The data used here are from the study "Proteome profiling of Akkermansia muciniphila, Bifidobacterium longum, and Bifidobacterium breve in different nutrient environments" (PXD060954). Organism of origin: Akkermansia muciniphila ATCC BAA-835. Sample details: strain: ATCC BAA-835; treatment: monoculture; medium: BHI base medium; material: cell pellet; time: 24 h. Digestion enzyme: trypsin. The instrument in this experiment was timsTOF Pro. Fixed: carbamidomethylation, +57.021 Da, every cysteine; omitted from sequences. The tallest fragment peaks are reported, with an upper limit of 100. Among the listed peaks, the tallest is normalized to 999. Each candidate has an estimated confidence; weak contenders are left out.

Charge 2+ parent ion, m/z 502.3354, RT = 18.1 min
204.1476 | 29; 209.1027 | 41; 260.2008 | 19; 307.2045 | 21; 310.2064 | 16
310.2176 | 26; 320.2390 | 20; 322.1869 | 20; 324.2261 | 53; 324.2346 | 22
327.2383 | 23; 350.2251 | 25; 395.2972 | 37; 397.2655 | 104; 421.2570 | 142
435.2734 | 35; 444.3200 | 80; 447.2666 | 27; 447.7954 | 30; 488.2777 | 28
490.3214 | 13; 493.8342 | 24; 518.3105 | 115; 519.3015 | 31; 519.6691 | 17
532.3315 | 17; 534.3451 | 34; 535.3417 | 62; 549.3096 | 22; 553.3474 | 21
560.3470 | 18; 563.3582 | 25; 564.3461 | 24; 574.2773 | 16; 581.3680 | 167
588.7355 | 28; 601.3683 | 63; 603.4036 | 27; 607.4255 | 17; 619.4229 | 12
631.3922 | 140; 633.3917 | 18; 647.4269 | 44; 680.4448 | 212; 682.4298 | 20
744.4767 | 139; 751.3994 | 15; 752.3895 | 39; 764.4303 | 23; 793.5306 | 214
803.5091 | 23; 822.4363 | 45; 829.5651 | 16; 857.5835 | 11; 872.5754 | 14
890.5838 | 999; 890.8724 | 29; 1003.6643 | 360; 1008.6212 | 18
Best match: LPLVHALLK
How sure: near certain
PTMs: none; Elemental formula: C49H86N12O10; Precursor error: -2.7 ppm; Bond coverage: 7 of 8; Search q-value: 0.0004; From protein: Ankyrin (Amuc_0418, B2UNE4); Position in protein: 161-169; Protein's organism: Akkermansia muciniphila
Peaks accounted for: 890.5838 y8; 1003.6643 precursor; 793.5306 y7; 680.4448 y6; 581.3680 y5; 421.2570 internal-LVHA; 631.3922 b6; 744.4767 b7; 518.3105 internal-PLVHA; 397.2655 y7^2; 444.3200 y4; 324.2261 b3; 209.1027 internal-HA; 435.2734 internal-HALL; 564.3461 y5-NH3; 322.1869 internal-HAL; 260.2008 y2; 560.3470 b5